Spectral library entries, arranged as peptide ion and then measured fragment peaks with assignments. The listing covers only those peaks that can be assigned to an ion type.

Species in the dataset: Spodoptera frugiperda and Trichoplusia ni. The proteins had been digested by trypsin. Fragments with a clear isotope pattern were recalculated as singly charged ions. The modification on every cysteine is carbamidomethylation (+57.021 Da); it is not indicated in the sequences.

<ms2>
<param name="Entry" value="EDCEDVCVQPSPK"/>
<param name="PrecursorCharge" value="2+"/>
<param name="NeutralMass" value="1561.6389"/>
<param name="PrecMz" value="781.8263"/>
<MZ>129.102 130.086 133.043 147.113 157.097 185.092 217.082 226.119 226.155 227.066 228.134 232.112 244.166 245.076 260.107 290.080 331.198 387.096 388.166 405.108 410.240 428.251 504.175 516.140 520.134 538.300 539.284 556.309 631.165 649.180 655.378 730.229 798.383 815.407 914.476 1029.502 1140.537 1158.545</MZ>
<abundance>22 7 58 21 3 4 7 4 13 29 10 7 68 16 14 22 17 62 16 48 36 100 9 10 5 16 40 13 22 6 20 4 5 73 28 38 4 16</abundance>
<annotation>"y1-H2O" "y1-NH3" "C(cam) immonium" "y1" "int. PS-CO" "int. PS" "a2" "int. QP" "y2-H2O" "b2-H2O" "int. VQ" "int. VC-CO" "y2" "b2" "int. VC" "int. CE" "y3" "b3-H2O" "int. CVQ" "b3" "y4-H2O" "y4" "int. CEDV" "b4-H2O" "int. DCED" "y5-H2O" "y5-NH3" "y5" "b5-H2O" "b5" "y6" "b6-H2O" "y7-NH3" "y7" "y8" "y9" "y10-H2O" "y10"</annotation>
</ms2>
Chance of being right: 99%

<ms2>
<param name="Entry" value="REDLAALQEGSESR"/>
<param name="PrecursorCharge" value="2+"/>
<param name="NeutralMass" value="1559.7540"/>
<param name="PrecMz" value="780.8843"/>
<MZ>112.087 157.108 158.092 175.119 245.124 262.151 286.150 384.149 401.178 535.247 585.295 656.336 769.420 771.879 897.481 905.429 976.469 998.527 1026.522 1047.504 1160.590 1271.622 1275.618 1299.615 1386.642 1404.662 1560.759</MZ>
<abundance>1 2 1 5 2 10 1 2 11 5 1 2 3 2 1 1 2 1 3 2 9 2 2 4 1 3 100</abundance>
<annotation>"R-NH3 immonium" "y1-H2O" "y1-NH3" "y1" "y2-NH3" "y2" "b2" "b3-NH3" "b3" "y5" "b5" "b6" "b7" "p-H2O++" "b8" "y8" "y9" "a9" "b9" "y10" "y11" "a12" "y12" "b12" "b13" "y13" "p"</annotation>
</ms2>
Chance of being right: 99%

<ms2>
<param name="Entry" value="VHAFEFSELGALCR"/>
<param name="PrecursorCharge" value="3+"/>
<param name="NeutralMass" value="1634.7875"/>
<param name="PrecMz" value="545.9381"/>
<MZ>110.071 120.081 158.092 175.119 237.135 308.171 318.121 330.166 335.149 348.155 448.234 519.270 576.291 584.282 689.371 731.346 800.369</MZ>
<abundance>31 100 5 33 10 9 6 4 5 6 7 6 42 7 7 4 5</abundance>
<annotation>"H immonium" "F immonium" "y1-NH3" "y1" "b2" "b3" "y2-NH3" "int. SEL" "y2" "int. AFE" "y3" "y4" "y5" "b5" "y6" "b6" "b7-H2O"</annotation>
</ms2>
Chance of being right: 99%